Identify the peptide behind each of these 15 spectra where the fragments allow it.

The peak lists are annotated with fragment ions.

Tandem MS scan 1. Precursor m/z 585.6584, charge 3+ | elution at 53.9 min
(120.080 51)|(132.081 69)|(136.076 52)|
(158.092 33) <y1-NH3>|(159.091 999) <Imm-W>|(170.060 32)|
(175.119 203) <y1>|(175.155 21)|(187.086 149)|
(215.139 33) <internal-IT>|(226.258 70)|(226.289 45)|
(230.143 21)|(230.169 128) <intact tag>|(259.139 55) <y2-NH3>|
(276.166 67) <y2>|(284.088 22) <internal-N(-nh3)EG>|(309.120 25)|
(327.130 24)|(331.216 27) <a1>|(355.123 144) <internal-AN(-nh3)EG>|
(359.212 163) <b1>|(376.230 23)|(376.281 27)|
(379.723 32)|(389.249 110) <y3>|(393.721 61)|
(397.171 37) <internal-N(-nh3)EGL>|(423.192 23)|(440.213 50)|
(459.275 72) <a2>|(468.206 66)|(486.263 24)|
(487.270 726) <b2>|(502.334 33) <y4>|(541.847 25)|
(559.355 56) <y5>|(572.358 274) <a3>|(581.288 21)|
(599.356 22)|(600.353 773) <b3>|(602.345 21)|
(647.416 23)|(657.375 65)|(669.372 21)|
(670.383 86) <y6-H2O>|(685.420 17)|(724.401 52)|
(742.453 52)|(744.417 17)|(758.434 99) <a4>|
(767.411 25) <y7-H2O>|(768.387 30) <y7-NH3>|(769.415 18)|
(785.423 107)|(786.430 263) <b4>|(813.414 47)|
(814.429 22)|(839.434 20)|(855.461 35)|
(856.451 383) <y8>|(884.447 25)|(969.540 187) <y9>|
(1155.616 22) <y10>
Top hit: (tmt)-EQLWLAN(-nh3)EGLITR (confidence 0.75)

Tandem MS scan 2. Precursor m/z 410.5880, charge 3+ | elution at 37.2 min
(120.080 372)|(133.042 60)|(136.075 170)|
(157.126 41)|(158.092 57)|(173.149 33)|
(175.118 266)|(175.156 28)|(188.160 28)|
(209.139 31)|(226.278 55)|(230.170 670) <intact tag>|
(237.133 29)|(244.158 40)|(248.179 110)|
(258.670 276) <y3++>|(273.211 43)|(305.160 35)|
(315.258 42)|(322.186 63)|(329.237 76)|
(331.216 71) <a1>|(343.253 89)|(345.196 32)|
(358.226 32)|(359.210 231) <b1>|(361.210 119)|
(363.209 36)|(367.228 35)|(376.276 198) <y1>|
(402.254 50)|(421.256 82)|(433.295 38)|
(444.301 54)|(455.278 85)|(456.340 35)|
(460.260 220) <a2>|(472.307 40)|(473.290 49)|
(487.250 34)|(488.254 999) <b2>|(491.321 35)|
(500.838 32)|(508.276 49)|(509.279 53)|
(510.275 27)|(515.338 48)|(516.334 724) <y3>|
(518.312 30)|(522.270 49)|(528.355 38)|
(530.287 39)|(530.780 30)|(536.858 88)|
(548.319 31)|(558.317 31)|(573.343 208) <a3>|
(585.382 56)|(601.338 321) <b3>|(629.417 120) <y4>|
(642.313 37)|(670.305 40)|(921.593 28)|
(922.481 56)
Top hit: (tmt)-EELLGT(-h2o)K(tmt) (confidence 0.85)
Mods: a TMT 6/10/11-plex tag on the N-terminus, dehydration on T6 and a TMT 6/10/11-plex tag on K7
Explained intensity: 56%
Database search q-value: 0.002
Protein: Small ribosomal subunit protein mS35 (MRPS35, P82673)
Species: Homo sapiens

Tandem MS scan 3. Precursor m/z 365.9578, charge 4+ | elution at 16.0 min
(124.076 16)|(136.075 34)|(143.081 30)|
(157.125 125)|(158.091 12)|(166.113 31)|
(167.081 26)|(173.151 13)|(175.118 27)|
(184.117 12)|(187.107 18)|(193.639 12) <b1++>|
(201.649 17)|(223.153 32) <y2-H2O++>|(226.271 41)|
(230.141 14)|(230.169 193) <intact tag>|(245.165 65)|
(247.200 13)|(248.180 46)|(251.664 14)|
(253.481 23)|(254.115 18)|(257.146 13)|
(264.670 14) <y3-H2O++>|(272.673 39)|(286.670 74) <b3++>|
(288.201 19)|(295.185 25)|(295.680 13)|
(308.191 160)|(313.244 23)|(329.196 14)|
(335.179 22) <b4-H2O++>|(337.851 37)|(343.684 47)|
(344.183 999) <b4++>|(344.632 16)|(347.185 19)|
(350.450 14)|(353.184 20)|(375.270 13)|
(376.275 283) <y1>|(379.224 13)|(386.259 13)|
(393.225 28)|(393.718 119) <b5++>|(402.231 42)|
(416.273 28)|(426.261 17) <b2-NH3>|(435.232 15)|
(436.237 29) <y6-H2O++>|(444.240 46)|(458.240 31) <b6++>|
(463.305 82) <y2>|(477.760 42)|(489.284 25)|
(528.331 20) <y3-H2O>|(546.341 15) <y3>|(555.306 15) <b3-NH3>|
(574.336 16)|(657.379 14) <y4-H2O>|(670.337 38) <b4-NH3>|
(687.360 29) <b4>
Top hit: (tmt)-RGEDVET(-h2o)SK(tmt) (confidence 0.85)
Mods: a TMT 6/10/11-plex tag on the N-terminus, dehydration on T7 and a TMT 6/10/11-plex tag on K9
Explained intensity: 60%
Protein: Endothelial differentiation-related factor 1 (EDF1, O60869)
Species: Homo sapiens

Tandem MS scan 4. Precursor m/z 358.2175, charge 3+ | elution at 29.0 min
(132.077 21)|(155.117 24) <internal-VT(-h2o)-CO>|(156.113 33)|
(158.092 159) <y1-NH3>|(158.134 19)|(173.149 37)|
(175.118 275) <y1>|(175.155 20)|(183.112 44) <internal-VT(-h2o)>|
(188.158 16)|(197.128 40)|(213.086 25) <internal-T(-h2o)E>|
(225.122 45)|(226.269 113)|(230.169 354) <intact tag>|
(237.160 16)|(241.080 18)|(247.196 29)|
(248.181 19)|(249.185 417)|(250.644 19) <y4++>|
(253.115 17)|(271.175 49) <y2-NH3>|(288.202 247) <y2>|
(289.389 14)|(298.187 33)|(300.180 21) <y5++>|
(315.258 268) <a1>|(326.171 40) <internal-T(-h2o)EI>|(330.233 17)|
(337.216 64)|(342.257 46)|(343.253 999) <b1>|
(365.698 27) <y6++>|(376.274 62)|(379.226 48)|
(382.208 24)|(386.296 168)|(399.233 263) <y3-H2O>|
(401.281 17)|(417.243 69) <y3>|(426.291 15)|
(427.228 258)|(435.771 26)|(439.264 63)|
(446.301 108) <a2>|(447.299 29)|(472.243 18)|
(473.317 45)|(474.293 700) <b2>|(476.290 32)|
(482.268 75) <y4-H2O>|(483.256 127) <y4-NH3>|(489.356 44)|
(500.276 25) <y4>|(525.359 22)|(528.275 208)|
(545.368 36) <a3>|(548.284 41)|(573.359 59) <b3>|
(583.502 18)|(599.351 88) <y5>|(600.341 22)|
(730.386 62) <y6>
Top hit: (tmt)-LMVT(-h2o)EIR (confidence 0.70) / (tmt)-LMVTE(-h2o)IR (confidence 0.15)
Too few site-determining ions to place the modification firmly.
Protein: WD repeat and FYVE domain-containing protein 3 (WDFY3, Q8IZQ1)
Species: Homo sapiens

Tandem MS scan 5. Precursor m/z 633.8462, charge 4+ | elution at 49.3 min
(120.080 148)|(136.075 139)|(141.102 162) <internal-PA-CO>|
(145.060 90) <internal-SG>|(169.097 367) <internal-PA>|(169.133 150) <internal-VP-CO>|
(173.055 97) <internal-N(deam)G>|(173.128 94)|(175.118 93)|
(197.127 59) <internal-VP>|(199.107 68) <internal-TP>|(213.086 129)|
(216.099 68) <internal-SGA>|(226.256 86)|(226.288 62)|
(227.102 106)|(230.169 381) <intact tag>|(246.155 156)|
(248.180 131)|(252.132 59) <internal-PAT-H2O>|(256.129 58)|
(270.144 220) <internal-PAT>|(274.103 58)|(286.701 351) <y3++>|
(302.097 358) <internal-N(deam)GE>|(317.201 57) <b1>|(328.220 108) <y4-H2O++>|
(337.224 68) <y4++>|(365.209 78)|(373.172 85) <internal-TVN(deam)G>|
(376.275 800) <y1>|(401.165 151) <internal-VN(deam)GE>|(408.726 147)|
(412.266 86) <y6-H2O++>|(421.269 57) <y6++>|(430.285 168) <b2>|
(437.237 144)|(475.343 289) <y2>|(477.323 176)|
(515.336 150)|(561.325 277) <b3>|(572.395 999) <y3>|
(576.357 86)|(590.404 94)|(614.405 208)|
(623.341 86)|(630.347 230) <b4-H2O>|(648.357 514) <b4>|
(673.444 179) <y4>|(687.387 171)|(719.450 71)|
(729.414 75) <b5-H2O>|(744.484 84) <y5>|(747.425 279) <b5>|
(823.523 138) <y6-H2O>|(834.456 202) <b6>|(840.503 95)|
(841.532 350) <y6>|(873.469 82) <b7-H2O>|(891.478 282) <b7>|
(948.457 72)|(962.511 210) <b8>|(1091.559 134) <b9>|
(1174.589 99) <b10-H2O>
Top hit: (tmt)-SLMSVSGAETVN(deam)GEVPATPVK(tmt) (confidence 0.90)
Mods: a TMT 6/10/11-plex tag on the N-terminus, deamidation on N12 and a TMT 6/10/11-plex tag on K21
Explained intensity: 75%
Protein: RELT-like protein 1 (RELL1, Q8IUW5)
Species: Homo sapiens

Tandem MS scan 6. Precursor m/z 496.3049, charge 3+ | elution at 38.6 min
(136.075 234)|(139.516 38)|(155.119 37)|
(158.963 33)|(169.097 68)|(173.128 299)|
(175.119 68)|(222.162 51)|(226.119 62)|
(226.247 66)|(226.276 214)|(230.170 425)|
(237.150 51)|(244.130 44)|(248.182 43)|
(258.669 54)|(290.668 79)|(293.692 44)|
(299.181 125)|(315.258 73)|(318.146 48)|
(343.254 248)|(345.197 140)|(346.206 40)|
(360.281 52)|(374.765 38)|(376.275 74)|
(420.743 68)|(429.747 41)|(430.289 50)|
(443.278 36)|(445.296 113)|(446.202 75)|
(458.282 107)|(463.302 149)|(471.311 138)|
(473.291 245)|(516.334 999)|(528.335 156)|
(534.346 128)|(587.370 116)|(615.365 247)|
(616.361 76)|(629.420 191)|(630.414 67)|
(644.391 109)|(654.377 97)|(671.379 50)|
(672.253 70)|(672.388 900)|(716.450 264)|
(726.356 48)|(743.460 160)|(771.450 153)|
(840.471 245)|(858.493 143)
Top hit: no confident match

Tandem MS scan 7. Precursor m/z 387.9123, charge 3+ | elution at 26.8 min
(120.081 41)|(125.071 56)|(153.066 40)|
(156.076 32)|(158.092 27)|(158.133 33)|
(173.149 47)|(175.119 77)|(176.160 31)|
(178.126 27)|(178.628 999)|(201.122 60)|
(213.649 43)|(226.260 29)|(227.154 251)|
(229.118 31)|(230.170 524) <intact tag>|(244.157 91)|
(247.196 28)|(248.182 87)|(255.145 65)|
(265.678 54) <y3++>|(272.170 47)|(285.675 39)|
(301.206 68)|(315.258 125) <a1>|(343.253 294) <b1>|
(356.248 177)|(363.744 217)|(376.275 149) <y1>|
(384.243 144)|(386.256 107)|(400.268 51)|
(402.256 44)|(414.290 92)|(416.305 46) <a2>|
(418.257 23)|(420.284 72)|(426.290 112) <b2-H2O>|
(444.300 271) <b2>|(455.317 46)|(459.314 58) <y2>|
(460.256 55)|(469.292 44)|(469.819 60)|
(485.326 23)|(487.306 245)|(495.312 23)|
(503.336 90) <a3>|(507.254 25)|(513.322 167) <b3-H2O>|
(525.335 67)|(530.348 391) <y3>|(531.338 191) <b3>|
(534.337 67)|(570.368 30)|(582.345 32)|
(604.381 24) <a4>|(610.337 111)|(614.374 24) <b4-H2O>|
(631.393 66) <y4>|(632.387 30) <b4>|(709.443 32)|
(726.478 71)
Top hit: (tmt)-LTSTAT(-h2o)K(tmt) (confidence 0.90)
Mods: a TMT 6/10/11-plex tag on the N-terminus, dehydration on T6 and a TMT 6/10/11-plex tag on K7
Explained intensity: 39%
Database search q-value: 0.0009

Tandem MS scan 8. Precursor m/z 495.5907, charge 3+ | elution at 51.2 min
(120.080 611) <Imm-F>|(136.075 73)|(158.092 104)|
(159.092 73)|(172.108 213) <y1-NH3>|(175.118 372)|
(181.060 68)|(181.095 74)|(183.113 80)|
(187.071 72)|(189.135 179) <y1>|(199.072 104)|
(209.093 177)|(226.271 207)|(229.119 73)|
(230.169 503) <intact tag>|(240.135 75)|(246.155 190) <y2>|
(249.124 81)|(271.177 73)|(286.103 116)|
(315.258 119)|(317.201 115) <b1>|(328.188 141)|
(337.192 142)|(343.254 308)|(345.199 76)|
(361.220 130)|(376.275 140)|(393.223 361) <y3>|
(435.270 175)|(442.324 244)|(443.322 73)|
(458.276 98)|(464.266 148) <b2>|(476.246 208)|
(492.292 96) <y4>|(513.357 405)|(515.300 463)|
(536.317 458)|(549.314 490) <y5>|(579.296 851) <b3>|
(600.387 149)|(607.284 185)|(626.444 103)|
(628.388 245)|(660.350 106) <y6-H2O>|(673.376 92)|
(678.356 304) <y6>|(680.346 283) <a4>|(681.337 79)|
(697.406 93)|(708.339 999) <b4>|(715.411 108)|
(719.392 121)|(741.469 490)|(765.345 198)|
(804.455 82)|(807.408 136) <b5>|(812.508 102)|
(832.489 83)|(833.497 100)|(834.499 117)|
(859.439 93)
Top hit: (tmt)-SFDEVEGVFGR(me) (confidence 0.85)
Mods: a TMT 6/10/11-plex tag on the N-terminus and methylation on R11
Explained intensity: 43%
Protein: GRB10-interacting GYF protein 2 (GIGYF2, Q6Y7W6)
Species: Homo sapiens

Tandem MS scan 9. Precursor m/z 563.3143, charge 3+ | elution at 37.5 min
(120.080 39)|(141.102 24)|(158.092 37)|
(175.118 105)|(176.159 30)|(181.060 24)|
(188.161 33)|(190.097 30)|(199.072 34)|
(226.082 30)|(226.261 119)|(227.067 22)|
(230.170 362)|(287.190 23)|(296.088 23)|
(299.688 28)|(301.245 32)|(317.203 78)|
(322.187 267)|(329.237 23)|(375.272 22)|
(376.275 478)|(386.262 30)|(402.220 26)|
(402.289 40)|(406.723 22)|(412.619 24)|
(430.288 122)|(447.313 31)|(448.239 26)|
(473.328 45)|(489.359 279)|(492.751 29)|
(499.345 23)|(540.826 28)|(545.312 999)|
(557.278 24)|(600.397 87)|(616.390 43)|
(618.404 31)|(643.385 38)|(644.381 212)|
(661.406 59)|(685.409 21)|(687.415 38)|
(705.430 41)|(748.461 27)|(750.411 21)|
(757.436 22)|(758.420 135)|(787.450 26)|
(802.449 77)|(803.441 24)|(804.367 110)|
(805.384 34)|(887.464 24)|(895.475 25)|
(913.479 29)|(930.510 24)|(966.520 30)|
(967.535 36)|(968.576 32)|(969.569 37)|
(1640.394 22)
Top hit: not identified

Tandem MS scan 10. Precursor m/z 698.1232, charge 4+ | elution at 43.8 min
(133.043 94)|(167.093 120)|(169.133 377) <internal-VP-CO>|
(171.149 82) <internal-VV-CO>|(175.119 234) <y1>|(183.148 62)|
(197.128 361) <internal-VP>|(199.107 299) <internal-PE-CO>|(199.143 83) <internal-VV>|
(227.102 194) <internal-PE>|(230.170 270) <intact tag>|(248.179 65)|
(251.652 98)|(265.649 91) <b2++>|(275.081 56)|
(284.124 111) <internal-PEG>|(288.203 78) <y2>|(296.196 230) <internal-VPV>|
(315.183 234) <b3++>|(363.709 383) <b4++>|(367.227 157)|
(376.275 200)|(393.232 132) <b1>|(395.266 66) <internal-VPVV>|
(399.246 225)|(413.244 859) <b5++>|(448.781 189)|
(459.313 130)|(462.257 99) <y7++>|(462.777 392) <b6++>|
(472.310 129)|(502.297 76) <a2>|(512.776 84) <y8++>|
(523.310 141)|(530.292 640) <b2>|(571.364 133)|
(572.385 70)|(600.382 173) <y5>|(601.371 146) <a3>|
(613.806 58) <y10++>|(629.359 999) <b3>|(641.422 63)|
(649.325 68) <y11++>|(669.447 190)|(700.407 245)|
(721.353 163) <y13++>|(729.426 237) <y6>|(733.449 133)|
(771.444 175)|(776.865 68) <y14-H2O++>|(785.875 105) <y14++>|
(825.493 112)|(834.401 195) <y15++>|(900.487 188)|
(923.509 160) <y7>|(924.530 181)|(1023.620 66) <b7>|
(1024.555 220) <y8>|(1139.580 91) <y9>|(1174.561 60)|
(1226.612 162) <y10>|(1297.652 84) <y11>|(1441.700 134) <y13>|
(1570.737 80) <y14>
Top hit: (tmt)-YHVPVVVVPEGSASDTH(cam)EQAILR (confidence 0.90)
Mods: a TMT 6/10/11-plex tag on the N-terminus and carbamidomethylation on H17
Explained intensity: 73%
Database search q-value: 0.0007
Protein: Dolichyl-diphosphooligosaccharide--protein glycosyltransferase subunit 2 (RPN2, P04844)
Species: Homo sapiens

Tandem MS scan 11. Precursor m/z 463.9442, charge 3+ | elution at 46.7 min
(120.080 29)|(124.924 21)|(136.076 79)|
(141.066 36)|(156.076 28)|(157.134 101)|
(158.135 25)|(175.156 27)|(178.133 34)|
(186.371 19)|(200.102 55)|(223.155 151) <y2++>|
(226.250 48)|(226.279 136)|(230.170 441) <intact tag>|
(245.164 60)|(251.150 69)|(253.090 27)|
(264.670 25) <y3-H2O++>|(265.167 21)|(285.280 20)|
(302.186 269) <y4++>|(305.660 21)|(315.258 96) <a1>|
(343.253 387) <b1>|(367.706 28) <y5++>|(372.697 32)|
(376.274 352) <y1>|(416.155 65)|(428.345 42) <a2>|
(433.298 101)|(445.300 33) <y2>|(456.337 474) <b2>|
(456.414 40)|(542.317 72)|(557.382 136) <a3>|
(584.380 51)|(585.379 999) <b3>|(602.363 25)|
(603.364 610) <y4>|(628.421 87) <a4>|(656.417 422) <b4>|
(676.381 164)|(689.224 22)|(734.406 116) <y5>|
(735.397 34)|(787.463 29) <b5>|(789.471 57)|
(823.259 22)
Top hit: (tmt)-LLEAMGTS(-h2o)K(tmt) (confidence 0.65) / (tmt)-LLEAMGT(-h2o)SK(tmt) (confidence 0.25)
Too few site-determining ions to place the modification firmly.
Protein: Protein FAM32A (FAM32A, Q9Y421)
Species: Homo sapiens

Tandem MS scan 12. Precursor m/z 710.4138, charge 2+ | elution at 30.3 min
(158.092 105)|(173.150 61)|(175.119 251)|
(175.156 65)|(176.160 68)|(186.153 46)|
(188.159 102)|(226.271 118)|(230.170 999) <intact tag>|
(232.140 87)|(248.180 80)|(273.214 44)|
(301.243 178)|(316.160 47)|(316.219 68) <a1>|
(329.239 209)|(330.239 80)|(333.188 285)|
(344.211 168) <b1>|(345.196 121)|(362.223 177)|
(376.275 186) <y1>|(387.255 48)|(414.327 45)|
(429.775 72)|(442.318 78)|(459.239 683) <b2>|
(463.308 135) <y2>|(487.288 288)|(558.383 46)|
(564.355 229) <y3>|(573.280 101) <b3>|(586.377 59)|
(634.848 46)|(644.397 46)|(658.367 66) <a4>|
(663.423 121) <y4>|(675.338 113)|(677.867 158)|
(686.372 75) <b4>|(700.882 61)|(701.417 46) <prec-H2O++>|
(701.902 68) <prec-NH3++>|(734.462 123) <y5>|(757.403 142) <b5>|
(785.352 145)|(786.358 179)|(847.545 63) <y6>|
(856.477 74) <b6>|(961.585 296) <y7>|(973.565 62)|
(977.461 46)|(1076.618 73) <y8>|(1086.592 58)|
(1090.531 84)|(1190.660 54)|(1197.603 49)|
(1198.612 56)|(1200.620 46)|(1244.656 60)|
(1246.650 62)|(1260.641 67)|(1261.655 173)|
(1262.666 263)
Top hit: (tmt)-NN(deam)NLAVTSK(tmt) (confidence 0.95)
Mods: a TMT 6/10/11-plex tag on the N-terminus, deamidation on N2 and a TMT 6/10/11-plex tag on K9
Explained intensity: 45%
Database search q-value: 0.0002
Protein: V-type proton ATPase subunit C 1 (ATP6V1C1, P21283)
Species: Homo sapiens

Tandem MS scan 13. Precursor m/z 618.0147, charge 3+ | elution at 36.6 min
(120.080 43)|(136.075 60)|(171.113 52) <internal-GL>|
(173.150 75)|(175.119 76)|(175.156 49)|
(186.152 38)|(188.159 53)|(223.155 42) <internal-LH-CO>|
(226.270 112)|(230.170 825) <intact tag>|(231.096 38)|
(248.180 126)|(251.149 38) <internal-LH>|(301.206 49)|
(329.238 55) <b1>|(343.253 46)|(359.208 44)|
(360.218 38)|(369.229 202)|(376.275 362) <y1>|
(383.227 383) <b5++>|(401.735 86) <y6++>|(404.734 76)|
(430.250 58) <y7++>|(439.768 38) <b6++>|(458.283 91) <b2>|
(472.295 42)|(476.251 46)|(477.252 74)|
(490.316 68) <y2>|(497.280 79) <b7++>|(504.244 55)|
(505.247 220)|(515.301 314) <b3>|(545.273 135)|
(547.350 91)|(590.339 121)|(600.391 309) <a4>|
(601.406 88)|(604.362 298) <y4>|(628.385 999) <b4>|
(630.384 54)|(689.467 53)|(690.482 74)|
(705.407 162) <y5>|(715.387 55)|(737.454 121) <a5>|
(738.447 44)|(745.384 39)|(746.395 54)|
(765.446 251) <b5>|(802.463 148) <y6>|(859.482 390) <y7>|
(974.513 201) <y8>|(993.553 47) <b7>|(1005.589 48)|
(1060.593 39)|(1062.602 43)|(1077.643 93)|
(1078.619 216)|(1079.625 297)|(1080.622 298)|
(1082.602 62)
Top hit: (tmt)-VEGLHIN(deam)GPTGGNK(tmt) (confidence 0.99)
Mods: a TMT 6/10/11-plex tag on the N-terminus, deamidation on N7 and a TMT 6/10/11-plex tag on K14
Explained intensity: 61%
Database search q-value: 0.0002
Protein: Mesoderm induction early response protein 1 (MIER1, Q8N108)
Species: Homo sapiens

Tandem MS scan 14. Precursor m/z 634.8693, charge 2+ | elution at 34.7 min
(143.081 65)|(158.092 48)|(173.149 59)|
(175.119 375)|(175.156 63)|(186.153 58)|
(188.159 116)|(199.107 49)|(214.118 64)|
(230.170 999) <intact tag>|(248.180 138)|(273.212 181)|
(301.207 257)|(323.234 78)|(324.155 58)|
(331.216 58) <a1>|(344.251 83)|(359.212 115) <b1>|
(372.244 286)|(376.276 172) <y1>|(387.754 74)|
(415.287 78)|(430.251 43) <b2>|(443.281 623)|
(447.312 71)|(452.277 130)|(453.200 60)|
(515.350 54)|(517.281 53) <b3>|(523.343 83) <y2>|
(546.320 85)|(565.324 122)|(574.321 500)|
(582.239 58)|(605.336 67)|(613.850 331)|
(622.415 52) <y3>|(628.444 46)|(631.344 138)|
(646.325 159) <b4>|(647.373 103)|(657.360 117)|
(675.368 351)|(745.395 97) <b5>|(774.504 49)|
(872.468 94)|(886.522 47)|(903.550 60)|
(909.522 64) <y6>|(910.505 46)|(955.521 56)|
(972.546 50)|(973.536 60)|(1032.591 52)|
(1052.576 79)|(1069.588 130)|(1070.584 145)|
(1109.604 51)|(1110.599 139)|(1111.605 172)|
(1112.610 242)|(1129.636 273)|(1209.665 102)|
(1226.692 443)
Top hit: (tmt)-EASEVFK(tmt) at M+1 (confidence 0.70)

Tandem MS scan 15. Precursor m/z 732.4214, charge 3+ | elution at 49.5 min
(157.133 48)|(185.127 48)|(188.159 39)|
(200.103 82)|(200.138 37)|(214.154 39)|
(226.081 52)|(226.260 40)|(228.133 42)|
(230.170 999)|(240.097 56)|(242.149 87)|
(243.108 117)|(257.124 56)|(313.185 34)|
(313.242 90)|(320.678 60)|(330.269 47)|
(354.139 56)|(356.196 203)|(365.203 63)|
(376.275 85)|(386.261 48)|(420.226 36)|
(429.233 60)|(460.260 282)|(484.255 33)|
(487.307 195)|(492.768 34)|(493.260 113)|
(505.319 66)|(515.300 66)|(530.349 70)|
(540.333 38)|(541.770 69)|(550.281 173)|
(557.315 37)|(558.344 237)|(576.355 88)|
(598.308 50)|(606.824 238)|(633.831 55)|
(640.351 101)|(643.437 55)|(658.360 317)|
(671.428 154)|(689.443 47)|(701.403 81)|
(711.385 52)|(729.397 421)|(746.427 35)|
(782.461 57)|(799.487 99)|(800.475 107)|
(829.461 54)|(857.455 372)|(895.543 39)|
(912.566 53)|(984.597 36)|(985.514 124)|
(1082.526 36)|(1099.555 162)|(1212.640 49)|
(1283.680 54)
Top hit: no confident match

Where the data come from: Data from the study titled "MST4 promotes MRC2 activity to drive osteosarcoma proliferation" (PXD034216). The sample was prepared from Homo sapiens. Sample conditions: strain: SaOS-2; material: osteosarcoma cells; tmt mix: MST4 overexpression and empty vector control, three replicates each. Proteolysis was carried out with trypsin. The spectra come from Orbitrap Fusion, and fragmentation was by HCD.